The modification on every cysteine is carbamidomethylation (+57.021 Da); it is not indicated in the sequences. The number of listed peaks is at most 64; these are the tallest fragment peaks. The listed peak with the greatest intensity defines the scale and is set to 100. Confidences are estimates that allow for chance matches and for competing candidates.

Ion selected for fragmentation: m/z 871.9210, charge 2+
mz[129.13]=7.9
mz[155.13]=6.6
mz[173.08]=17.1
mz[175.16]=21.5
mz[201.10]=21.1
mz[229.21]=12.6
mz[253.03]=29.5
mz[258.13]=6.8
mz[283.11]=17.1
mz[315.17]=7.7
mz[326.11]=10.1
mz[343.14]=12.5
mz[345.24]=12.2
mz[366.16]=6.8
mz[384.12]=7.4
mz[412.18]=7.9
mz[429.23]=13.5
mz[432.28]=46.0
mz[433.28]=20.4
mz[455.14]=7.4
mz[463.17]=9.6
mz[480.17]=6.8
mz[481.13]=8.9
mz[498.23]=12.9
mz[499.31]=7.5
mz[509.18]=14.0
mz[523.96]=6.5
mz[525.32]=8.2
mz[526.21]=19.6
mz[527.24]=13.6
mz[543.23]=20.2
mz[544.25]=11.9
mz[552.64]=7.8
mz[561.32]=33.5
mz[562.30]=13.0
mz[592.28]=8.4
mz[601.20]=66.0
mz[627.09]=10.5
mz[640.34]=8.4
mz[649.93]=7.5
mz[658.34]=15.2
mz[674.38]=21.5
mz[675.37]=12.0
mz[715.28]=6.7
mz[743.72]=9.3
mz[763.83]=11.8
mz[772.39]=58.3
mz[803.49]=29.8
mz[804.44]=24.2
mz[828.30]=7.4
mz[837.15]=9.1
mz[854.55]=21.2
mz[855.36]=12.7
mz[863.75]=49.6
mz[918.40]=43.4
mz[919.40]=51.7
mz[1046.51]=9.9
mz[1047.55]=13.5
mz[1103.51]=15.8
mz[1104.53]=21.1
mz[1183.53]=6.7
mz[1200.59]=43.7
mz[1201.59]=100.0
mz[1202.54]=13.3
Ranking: {"AEGGNNPGKDEIESGLR": "99%"}
Mods: none
Calculated mass: 1741.8231 Da
Cleavages seen: 14 of 16
Precursor neutral mass: 1741.827 Da
Assignments:
mz[129.13]=7.9 n/a
mz[155.13]=6.6 n/a
mz[173.08]=17.1 a2
mz[175.16]=21.5 y1
mz[201.10]=21.1 b2
mz[229.21]=12.6 n/a
mz[253.03]=29.5 n/a
mz[258.13]=6.8 b3
mz[283.11]=17.1 n/a
mz[315.17]=7.7 b4
mz[326.11]=10.1 n/a
mz[343.14]=12.5 n/a
mz[345.24]=12.2 y3
mz[366.16]=6.8 n/a
mz[384.12]=7.4 n/a
mz[412.18]=7.9 b5-NH3
mz[429.23]=13.5 b5
mz[432.28]=46.0 y4
mz[433.28]=20.4 n/a
mz[455.14]=7.4 n/a
mz[463.17]=9.6 n/a
mz[480.17]=6.8 n/a
mz[481.13]=8.9 n/a
mz[498.23]=12.9 n/a
mz[499.31]=7.5 n/a
mz[509.18]=14.0 n/a
mz[523.96]=6.5 y9^2
mz[525.32]=8.2 b6-H2O
mz[526.21]=19.6 b6-NH3
mz[527.24]=13.6 n/a
mz[543.23]=20.2 b6
mz[544.25]=11.9 n/a
mz[552.64]=7.8 n/a
mz[561.32]=33.5 y5
mz[562.30]=13.0 y5 isotope
mz[592.28]=8.4 n/a
mz[601.20]=66.0 y11^2
mz[627.09]=10.5 n/a
mz[640.34]=8.4 b7
mz[649.93]=7.5 n/a
mz[658.34]=15.2 n/a
mz[674.38]=21.5 y6
mz[675.37]=12.0 y6 isotope
mz[715.28]=6.7 n/a
mz[743.72]=9.3 n/a
mz[763.83]=11.8 n/a
mz[772.39]=58.3 n/a
mz[803.49]=29.8 y7
mz[804.44]=24.2 n/a
mz[828.30]=7.4 n/a
mz[837.15]=9.1 n/a
mz[854.55]=21.2 n/a
mz[855.36]=12.7 n/a
mz[863.75]=49.6 parent-NH3^2
mz[918.40]=43.4 y8
mz[919.40]=51.7 n/a
mz[1046.51]=9.9 y9
mz[1047.55]=13.5 n/a
mz[1103.51]=15.8 y10
mz[1104.53]=21.1 n/a
mz[1183.53]=6.7 y11-NH3
mz[1200.59]=43.7 y11
mz[1201.59]=100.0 n/a
mz[1202.54]=13.3 n/a

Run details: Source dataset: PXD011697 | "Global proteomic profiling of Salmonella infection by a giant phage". Species: Salmonella phage SPN3US. Sample details: material: cells; medium: M9CA medium with glucose. The protease used was trypsin. Measurements were performed with Orbitrap Fusion Lumos as the instrument. Low-resolution MS/MS; allow 0.5 m/z on fragment masses.